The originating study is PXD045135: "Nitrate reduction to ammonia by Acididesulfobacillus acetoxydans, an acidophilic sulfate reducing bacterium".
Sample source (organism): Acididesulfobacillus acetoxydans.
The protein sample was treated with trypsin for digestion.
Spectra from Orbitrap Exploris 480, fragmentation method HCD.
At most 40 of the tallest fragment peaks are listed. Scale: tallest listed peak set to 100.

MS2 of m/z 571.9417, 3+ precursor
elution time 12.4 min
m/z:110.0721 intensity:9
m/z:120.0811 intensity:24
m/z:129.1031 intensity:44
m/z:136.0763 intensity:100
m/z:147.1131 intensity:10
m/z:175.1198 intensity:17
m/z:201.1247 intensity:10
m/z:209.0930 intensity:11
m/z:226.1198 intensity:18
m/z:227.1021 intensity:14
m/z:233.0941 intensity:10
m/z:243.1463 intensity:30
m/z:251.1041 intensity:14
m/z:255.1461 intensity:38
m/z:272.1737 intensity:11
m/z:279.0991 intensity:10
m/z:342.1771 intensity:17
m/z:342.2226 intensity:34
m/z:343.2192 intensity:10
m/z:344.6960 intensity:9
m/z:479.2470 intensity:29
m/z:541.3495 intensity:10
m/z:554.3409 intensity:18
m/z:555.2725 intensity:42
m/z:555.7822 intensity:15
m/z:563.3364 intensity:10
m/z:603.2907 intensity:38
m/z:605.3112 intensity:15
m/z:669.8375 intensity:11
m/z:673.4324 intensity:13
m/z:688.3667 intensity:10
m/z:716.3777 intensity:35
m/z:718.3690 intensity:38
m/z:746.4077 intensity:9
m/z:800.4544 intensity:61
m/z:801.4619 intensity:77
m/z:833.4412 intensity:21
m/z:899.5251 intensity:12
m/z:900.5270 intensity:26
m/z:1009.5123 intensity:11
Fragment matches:
m/z 147.1131: y1+ +K
m/z 1009.5123: y8+
m/z 605.3112: y10++ +TV
m/z 669.8375: y11++ +E
m/z 718.3690: y12++ +P
m/z 479.2470: y12+++
m/z 279.0991: b2+ +YD
m/z 129.1031: y1-H2O+
m/z 251.1041: a2+
m/z 136.0763: Y immonium
Peptide: YDPETVYDEGKNRK - fairly high
Modifications: none
Chemical formula: C74H112N20O27
Bonds covered: 5 of 13
Order taken from the database: Y1-D2, T5-V6, Y7-R13
Likely interfering peptide: YGRPEIYSNEDKIK (3+), giving b5+ 603.2907, b6+ 716.3777, y6+ 746.4077, y7+ 833.4412